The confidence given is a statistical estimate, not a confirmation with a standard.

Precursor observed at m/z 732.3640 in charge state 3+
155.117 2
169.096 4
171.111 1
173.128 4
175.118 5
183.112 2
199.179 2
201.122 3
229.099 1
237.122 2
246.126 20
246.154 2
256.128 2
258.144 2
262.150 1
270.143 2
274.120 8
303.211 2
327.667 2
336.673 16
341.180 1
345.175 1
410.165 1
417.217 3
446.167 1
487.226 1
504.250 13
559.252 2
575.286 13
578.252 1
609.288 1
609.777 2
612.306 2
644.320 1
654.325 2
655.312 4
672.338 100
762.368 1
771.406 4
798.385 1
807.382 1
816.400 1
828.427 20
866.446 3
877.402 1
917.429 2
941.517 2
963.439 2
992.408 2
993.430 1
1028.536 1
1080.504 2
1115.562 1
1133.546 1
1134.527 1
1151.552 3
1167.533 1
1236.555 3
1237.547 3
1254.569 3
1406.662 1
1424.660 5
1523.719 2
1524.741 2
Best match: C[Carbamidomethyl]LN[Deamidated]GLKETYSSLGVPASGNAR (confidence 95%)
Elemental formula: C92H151N27O33S
Error: +0.6 ppm
Cleavages seen: 15 of 20
Neutral mass: 2194.070 Da
Peak identities: internal-PA at 169.096; internal-GL at 171.111; internal-SL-28 at 173.128; y1 at 175.118; internal-SL-18 at 183.112; internal-SL at 201.122; a2 at 246.126; y2 at 246.154; internal-PAS at 256.128; internal-KE at 258.144; b2 at 274.120; y7-18^2 at 327.667; y7^2 at 336.673; internal-SSLG at 345.175; y4 at 417.217; b4 at 446.167; y5-17 at 487.226; y5 at 504.250; b5 at 559.252; y6 at 575.286; y7-18 at 654.325; y7-17 at 655.312; y7 at 672.338; b14^2 at 762.368; y8 at 771.406; b7-18 at 798.385; y9 at 828.427; y17-18^2 at 866.446; b8 at 917.429; y10 at 941.517; y11 at 1028.536; b9 at 1080.504; y12 at 1115.562; b10 at 1167.533; b11-18 at 1236.555; b11-17 at 1237.547; b11 at 1254.569; b13-18 at 1406.662; b13 at 1424.660; b14 at 1523.719

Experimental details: Proteolysis was carried out with trypsin. Instrument for these spectra: Q Exactive.